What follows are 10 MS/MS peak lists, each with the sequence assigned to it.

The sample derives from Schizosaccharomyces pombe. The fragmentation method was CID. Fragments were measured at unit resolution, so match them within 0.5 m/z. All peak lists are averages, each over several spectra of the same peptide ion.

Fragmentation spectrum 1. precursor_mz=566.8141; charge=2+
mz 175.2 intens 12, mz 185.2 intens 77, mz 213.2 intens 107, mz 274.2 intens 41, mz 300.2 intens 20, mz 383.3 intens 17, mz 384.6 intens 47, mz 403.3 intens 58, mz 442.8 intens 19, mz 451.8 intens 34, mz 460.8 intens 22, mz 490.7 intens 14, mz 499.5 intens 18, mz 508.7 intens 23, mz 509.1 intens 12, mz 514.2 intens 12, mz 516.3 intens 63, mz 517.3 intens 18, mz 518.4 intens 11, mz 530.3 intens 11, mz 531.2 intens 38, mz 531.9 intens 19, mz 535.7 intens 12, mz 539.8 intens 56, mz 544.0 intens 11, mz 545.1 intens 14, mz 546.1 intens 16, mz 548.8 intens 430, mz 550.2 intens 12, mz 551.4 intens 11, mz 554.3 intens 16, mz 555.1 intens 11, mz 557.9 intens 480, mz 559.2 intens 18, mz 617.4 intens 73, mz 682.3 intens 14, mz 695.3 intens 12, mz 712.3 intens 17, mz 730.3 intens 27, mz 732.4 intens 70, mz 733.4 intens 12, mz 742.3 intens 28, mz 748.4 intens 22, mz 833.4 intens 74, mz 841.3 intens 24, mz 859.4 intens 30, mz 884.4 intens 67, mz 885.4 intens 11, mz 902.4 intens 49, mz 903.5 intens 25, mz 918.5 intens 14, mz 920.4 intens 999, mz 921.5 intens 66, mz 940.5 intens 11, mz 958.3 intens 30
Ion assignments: 274.2 = y2, 403.3 = y3, 732.4 = y6, 833.4 = y7, 920.4 = y8, 460.8 = y8^2, 213.2 = b2, 730.3 = b7, 859.4 = b8, 902.4 = y8-H2O, 185.2 = a2, 557.9 = precursor-H2O^2, 733.4 = y6 M+1, 921.5 = y8 M+1
Peptide: VISTDTLEVR (prob. 0.99)

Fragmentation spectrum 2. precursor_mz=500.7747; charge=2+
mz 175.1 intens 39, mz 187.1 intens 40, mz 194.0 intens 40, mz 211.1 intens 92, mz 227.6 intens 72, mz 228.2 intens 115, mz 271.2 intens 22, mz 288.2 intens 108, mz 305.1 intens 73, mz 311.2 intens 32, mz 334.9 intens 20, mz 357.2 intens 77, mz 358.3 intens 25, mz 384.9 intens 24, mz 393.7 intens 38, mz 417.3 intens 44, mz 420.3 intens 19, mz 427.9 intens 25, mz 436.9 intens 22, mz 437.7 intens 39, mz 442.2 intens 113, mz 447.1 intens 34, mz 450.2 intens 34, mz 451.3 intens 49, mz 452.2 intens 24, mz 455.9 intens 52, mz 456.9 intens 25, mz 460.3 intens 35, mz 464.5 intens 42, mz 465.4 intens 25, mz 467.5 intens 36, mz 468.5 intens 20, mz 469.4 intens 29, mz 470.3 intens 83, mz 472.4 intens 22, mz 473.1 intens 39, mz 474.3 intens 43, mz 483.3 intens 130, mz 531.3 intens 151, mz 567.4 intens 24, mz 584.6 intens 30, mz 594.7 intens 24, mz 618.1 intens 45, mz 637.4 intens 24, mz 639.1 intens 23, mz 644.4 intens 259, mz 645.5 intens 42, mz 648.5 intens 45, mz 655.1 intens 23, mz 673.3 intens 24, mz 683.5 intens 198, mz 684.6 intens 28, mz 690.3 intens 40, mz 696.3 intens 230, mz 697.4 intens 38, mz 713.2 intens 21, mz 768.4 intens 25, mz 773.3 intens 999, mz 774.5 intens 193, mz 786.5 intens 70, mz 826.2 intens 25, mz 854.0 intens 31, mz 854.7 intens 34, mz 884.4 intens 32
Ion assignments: 175.1 = y1, 288.2 = y2, 417.3 = y3, 531.3 = y4, 644.4 = y5, 773.3 = y6, 228.2 = b2, 357.2 = b3, 470.3 = b4, 271.2 = y2-NH3, 211.1 = b2-NH3, 696.3 = b6-NH3, 442.2 = y7-H2O^2 or a4, 358.3 = b3 M+1, 645.5 = y5 M+1, 697.4 = b6-NH3 M+1
Peptide: VQEINEIR (prob. 0.99)

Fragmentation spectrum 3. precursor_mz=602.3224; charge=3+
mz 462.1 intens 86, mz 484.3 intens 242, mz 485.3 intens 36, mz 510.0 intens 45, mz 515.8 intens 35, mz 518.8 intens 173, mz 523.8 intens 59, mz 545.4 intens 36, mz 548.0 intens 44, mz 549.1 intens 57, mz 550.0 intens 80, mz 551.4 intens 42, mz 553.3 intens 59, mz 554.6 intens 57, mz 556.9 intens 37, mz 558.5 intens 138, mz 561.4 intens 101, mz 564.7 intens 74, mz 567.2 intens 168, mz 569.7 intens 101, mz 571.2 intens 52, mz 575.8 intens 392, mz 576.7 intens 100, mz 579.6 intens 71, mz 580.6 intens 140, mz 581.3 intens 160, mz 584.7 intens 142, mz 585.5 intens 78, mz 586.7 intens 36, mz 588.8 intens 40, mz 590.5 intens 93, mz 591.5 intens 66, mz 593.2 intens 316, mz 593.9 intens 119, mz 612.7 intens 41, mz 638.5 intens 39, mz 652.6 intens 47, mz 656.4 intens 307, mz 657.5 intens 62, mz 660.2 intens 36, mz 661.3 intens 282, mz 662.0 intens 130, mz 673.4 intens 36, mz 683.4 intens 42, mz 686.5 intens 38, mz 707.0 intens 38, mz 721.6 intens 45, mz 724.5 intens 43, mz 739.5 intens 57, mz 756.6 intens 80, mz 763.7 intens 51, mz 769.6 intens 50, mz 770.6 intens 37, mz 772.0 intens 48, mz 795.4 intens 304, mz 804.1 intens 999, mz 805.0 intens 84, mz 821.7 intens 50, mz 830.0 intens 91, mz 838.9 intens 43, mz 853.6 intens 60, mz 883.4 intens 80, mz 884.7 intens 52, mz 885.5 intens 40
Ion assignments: 656.4 = y6, 883.4 = y8, 804.1 = y14^2, 484.3 = b4, 581.3 = b5, 462.1 = b8^2, 518.8 = b9^2, 575.8 = b10^2, 830.0 = b15^2, 661.3 = y12^2 or b6-NH3, 657.5 = y6 M+1
Peptide: VVERPPPM(ox)NLGPHAFK (prob. 0.99)

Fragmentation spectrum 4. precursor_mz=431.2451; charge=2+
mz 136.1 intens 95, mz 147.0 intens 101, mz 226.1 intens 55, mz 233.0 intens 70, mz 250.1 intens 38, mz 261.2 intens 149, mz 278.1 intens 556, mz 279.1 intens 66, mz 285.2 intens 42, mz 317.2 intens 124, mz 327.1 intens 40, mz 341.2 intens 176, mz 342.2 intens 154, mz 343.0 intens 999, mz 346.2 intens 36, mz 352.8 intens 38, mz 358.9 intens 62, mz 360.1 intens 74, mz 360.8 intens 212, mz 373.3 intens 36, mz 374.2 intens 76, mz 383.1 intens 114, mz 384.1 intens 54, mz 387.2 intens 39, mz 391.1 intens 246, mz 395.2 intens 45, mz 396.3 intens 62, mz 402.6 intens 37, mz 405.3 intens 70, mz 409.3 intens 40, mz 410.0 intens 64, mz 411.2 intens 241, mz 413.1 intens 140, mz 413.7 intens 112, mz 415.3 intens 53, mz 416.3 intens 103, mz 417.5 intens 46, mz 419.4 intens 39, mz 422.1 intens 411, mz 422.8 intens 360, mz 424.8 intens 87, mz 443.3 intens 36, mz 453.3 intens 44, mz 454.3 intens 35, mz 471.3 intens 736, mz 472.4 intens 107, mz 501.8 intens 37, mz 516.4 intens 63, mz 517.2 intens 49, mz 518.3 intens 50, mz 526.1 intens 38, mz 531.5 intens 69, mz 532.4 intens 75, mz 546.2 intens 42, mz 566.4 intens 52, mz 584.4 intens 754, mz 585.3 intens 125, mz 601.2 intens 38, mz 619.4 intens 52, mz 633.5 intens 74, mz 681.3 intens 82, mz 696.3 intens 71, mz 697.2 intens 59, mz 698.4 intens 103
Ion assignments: 147.0 = y1, 261.2 = y2, 471.3 = y4, 584.4 = y5, 698.4 = y6, 278.1 = b2, 391.1 = b3, 453.3 = y4-H2O, 566.4 = y5-H2O, 681.3 = y6-NH3, 250.1 = a2, 422.1 = precursor-H2O^2, 472.4 = y4 M+1, 585.3 = y5 M+1
Peptide: YNLPLNK (prob. 0.99)

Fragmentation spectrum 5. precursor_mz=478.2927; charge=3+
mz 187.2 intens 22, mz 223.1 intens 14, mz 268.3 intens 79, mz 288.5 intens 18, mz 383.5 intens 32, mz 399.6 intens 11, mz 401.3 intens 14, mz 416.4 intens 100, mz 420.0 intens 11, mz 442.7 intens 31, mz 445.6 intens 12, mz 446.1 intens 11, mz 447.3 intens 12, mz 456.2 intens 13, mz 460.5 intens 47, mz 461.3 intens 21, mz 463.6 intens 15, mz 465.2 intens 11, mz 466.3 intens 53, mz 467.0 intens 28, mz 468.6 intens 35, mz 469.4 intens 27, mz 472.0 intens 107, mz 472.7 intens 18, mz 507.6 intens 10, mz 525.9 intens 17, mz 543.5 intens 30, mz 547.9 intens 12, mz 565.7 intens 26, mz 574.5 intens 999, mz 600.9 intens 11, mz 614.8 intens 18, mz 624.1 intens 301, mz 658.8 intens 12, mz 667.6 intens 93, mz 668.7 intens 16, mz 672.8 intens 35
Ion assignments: 543.5 = y5, 574.5 = y11^2, 624.1 = y12^2, 416.4 = y12^3, 667.6 = y13^2, 187.2 = b2
Peptide: VSVPVLHSAAALLR (prob. 0.99)

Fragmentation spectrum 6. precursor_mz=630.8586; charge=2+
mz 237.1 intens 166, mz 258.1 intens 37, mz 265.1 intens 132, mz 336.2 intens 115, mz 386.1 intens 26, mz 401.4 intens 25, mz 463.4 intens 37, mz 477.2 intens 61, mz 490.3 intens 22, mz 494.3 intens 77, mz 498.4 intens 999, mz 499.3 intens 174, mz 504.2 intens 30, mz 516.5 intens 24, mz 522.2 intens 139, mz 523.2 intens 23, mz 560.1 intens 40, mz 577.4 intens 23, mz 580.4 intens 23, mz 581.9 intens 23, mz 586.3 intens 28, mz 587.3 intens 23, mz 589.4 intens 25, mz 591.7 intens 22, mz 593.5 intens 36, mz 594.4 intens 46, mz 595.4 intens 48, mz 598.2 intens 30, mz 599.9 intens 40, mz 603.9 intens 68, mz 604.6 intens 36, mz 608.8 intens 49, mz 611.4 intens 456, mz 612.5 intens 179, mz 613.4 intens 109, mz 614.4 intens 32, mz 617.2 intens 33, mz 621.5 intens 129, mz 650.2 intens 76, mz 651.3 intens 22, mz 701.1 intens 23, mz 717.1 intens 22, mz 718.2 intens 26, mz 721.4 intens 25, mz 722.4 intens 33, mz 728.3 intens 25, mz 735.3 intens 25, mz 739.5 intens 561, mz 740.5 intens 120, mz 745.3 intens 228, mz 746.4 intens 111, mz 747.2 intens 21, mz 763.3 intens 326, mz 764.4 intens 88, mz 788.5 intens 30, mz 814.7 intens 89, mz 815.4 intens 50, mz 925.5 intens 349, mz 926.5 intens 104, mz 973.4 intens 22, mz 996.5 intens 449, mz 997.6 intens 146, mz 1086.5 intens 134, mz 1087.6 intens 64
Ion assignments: 401.4 = y3, 498.4 = y4, 611.4 = y5, 739.5 = y6, 925.5 = y7, 463.4 = y7^2, 996.5 = y8, 580.4 = y9^2, 265.1 = b2, 336.2 = b3, 522.2 = b4, 650.2 = b5, 763.3 = b6, 973.4 = b8, 1086.5 = b9, 594.4 = y5-NH3, 721.4 = y6-H2O, 722.4 = y6-NH3, 504.2 = b4-H2O, 745.3 = b6-H2O, 237.1 = a2, 494.3 = a4, 499.3 = y4 M+1, 523.2 = b4 M+1, 612.5 = y5 M+1, 651.3 = b5 M+1, 740.5 = y6 M+1, 746.4 = b6-H2O M+1, 764.4 = b6 M+1, 926.5 = y7 M+1, 997.6 = y8 M+1, 1087.6 = b9 M+1
Peptide: TYAWQIPLIR (prob. 0.99)

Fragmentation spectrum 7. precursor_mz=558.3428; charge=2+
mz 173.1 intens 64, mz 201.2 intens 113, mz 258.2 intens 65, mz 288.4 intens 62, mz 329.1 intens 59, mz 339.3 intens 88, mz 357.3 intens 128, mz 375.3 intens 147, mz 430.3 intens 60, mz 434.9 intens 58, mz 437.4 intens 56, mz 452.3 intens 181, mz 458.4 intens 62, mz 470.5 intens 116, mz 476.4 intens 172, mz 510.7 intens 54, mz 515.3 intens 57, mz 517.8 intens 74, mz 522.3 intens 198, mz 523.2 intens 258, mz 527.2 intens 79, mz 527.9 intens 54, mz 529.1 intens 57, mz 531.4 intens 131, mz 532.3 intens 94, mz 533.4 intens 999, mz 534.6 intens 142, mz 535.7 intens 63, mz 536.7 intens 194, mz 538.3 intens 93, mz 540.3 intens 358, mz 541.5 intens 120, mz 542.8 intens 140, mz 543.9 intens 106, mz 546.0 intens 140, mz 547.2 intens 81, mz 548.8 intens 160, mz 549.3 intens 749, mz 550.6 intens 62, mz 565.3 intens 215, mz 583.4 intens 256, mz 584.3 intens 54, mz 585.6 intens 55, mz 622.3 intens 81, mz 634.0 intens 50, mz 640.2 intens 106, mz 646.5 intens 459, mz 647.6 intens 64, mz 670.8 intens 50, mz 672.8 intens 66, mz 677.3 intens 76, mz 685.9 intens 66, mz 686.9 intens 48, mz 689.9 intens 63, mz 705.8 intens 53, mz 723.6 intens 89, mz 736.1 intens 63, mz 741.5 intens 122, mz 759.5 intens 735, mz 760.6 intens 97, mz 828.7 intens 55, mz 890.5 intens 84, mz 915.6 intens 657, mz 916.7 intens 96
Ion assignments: 288.4 = y2, 375.3 = y3, 476.4 = y4, 533.4 = y5, 646.5 = y6, 759.5 = y7, 915.6 = y9, 201.2 = b2, 258.2 = b3, 357.3 = b4, 470.5 = b5, 583.4 = b6, 741.5 = b8, 828.7 = b9, 515.3 = y5-H2O, 339.3 = b4-H2O, 452.3 = b5-H2O, 723.6 = b8-H2O, 173.1 = a2, 549.3 = precursor-H2O^2, 534.6 = y5 M+1, 584.3 = b6 M+1, 647.6 = y6 M+1, 760.6 = y7 M+1, 916.7 = y9 M+1
Peptide: TVGVLLGTSIR (prob. 0.99)

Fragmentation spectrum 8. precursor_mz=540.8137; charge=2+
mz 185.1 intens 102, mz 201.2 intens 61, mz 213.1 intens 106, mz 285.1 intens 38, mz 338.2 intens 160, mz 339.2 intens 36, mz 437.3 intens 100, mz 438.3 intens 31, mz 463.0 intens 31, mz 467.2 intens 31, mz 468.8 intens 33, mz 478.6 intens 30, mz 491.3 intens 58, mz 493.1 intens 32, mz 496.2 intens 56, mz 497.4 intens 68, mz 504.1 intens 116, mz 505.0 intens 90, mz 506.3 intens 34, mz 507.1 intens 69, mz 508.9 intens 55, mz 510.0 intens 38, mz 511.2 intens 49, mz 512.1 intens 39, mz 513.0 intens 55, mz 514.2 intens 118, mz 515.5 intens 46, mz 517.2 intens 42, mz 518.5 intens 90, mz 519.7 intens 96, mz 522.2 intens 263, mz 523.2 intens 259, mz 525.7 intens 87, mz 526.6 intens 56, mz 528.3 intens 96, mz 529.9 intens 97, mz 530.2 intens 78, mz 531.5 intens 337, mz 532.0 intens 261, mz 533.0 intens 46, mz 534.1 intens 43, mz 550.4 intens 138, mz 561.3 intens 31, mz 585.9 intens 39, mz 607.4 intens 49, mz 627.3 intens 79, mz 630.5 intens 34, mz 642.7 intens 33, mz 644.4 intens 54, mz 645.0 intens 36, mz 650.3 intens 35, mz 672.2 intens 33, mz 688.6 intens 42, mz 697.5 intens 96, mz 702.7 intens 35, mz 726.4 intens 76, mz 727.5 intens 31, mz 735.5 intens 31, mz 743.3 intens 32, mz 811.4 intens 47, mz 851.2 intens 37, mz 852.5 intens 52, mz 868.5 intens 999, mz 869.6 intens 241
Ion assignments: 338.2 = y2, 437.3 = y3, 550.4 = y4, 697.5 = y5, 811.4 = y6, 868.5 = y7, 213.1 = b2, 644.4 = b6, 627.3 = b6-NH3, 726.4 = b7-NH3, 185.1 = a2, 532.0 = precursor-H2O^2, 438.3 = y3 M+1, 727.5 = b7-NH3 M+1, 869.6 = y7 M+1
Peptide: VIGNFLVYR (prob. 0.99)

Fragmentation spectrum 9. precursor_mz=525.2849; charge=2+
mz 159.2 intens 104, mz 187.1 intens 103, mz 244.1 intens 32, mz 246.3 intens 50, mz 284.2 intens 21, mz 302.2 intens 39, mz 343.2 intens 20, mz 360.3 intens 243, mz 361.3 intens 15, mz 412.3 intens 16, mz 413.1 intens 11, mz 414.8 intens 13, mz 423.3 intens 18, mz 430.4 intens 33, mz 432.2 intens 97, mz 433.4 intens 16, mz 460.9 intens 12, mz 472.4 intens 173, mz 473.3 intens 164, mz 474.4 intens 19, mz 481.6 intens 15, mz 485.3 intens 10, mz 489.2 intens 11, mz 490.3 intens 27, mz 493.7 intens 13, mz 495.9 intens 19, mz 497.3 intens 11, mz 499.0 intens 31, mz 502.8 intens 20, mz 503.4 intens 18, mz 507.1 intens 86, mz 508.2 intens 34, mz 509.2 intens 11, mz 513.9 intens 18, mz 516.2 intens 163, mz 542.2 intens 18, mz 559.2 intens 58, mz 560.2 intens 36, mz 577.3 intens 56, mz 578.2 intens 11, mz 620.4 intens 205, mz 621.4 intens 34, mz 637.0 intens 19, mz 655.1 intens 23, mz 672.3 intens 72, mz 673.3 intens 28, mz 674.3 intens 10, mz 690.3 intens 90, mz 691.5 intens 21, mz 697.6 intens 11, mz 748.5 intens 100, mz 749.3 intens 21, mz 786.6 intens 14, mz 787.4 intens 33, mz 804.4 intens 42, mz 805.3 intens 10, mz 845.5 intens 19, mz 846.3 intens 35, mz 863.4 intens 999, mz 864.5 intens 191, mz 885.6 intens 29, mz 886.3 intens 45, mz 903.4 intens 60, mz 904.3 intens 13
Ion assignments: 246.3 = y2, 360.3 = y3, 473.3 = y4, 620.4 = y5, 748.5 = y6, 863.4 = y7, 432.2 = y7^2, 187.1 = b2, 302.2 = b3, 577.3 = b5, 690.3 = b6, 804.4 = b7, 903.4 = b8, 284.2 = b3-H2O, 559.2 = b5-H2O, 672.3 = b6-H2O, 787.4 = b7-NH3, 885.6 = b8-H2O, 159.2 = a2, 516.2 = precursor-H2O^2, 361.3 = y3 M+1, 474.4 = y4 M+1, 578.2 = b5 M+1, 621.4 = y5 M+1, 805.3 = b7 M+1, 864.5 = y7 M+1, 904.3 = b8 M+1
Peptide: SVDQFLNVK (prob. 0.99)

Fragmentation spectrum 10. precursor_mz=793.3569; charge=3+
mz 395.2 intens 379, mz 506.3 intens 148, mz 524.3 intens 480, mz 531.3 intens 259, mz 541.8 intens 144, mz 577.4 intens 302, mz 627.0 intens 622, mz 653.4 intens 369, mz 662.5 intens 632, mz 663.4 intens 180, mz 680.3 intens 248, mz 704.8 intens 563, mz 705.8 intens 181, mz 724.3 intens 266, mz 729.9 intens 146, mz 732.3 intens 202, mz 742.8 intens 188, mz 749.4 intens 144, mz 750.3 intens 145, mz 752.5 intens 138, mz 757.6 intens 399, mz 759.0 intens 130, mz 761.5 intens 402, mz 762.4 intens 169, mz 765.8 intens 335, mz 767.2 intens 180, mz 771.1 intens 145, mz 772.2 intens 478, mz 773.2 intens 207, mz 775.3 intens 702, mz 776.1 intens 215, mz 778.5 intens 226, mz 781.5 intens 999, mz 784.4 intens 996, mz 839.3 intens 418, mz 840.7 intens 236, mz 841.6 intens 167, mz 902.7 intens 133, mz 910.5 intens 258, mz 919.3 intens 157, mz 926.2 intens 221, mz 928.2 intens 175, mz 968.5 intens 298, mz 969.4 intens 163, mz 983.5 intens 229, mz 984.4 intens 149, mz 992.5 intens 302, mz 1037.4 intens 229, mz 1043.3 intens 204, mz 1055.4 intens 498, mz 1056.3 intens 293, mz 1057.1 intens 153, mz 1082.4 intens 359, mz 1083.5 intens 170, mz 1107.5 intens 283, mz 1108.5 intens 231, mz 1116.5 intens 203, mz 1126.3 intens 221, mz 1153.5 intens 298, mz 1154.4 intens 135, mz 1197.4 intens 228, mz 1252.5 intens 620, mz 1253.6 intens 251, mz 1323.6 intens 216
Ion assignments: 395.2 = y3, 524.3 = y4, 653.4 = y5, 724.3 = y6, 839.3 = y7, 968.5 = y8, 1055.4 = y9, 1126.3 = y10, 680.3 = b6, 983.5 = b9, 1082.4 = b10, 1153.5 = b11, 577.4 = b11^2, 1252.5 = b12, 627.0 = b12^2, 1323.6 = b13, 662.5 = b13^2, 928.2 = b18^2, 992.5 = b19^2, 1043.3 = b20^2, 1116.5 = b21^2, 506.3 = y4-H2O, 1037.4 = y9-H2O, 761.5 = b15-H2O^2, 1107.5 = b21-H2O^2, 969.4 = y8 M+1, 984.4 = b9 M+1, 1056.3 = y9 M+1, 1083.5 = b10 M+1, 1154.4 = b11 M+1, 1253.6 = b12 M+1
Peptide: TFNM(ox)GIGM(ox)VVAVASEDAEETM(ox)K (prob. 0.99)